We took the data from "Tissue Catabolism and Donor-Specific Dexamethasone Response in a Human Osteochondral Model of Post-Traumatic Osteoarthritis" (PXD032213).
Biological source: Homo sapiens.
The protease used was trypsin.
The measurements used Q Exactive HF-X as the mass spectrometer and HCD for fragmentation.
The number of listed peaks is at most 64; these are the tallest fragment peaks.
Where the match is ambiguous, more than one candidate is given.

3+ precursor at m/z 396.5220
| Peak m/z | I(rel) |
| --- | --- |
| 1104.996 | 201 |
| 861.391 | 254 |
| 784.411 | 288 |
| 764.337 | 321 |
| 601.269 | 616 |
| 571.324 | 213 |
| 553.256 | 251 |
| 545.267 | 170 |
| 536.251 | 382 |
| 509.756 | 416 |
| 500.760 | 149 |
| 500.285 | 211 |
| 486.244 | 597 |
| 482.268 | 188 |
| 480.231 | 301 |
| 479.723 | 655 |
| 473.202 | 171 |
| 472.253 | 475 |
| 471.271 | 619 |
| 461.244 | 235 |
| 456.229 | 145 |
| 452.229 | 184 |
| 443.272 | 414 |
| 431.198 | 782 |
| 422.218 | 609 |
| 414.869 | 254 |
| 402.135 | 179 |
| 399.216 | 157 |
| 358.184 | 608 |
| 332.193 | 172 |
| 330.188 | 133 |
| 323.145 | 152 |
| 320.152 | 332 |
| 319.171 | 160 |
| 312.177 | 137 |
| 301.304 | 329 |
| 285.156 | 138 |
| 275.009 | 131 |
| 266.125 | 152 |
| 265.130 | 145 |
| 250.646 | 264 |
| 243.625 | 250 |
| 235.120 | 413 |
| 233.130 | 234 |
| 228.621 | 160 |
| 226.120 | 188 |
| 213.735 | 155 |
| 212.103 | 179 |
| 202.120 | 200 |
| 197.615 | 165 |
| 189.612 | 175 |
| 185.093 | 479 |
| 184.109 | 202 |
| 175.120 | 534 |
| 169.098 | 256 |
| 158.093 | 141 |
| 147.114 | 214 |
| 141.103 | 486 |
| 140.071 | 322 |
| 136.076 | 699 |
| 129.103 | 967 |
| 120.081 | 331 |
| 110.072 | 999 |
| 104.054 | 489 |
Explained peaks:
y1+: 175.12
y2+: 312.18
y3+: 399.22
y4+: 486.24
y4++: 243.63
y5+: 601.27
y6+: 764.34
y7+: 861.39
y7++: 431.20
y8++: 479.72
y8+++: 320.15
y1-NH3+: 158.09
b2-H2O+: 212.10
a2+: 202.12
int. PPYD: 473.20
Imm-H: 110.07
Imm-Y: 136.08
Candidate: QTPPYDSSHR (prob. 99%)
Mods: none | Elemental formula: C50H74N16O18 | Theoretical neutral mass: 1186.5367 Da | Precursor error: +6.3 ppm | Share of listed intensity explained: 34% | Bonds covered: 8 of 9 | Neutral mass: 1186.544 Da | Order not shown by the fragments: Q1-T2